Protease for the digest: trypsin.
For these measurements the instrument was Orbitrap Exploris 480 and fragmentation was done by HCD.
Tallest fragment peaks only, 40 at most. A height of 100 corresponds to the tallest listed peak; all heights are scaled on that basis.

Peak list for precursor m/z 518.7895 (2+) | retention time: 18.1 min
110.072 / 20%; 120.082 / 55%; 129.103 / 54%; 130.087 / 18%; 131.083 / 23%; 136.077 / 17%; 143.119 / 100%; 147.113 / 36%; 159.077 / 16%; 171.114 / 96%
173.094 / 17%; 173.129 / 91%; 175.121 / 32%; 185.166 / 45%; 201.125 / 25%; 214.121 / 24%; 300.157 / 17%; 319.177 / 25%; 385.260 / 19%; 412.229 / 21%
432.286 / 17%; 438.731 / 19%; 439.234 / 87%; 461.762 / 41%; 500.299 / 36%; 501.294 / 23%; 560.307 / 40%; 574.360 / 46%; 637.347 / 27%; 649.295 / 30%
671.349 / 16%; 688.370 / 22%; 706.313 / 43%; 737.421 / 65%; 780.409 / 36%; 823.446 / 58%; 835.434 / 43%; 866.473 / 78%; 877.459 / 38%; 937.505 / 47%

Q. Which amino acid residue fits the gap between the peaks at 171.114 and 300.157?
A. Observed 129.043, residue mass 129.043, matched to glutamate (E).

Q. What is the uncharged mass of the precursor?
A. Evaluating 2 × (m/z − 1.00728) gives 1035.564 Da.

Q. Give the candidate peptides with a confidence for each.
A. VAEYAATLAK
Probability: 99%

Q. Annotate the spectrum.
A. 147.113: y1, 432.286: y4, 574.360: y6, 737.421: y7, 866.473: y8, 937.505: y9, 171.114: b2, 300.157: b3, 129.103: y1-H2O, 130.087: y1-NH3, 201.125: y2-NH3, 143.119: a2, 136.077: Imm-Y

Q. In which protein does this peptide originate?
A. Universal stress protein (C3Y92_03015, A0A4P6HIB7, Solidesulfovibrio carbinolicus), residues 20 to 29.

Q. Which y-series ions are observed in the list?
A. y1, y4, y6, y7, y8 and y9.

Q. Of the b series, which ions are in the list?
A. b2 and b3.